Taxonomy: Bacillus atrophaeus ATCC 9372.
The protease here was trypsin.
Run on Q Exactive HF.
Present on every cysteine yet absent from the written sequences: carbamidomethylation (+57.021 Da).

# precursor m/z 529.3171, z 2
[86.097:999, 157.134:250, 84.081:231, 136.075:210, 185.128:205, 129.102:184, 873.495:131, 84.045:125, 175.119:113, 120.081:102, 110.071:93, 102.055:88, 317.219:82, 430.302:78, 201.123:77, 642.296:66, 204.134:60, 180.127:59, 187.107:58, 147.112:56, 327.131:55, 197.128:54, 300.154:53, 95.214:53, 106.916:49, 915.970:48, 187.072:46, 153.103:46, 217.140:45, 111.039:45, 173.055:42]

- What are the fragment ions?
  imm(K-NH3) 84.081
imm(L/I) 86.097
y1-H2O+ 129.102
y1+ 147.112
a2+ 157.134
b2+ 185.128
internal AD 187.072
y2-NH3+ 187.107
internal TV 201.123
y2+ 204.134
b3+ 300.154
y3+ 317.219
y4+ 430.302
y9+ 873.495

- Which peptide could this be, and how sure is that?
  #1 LADAGTVLLGK	0.99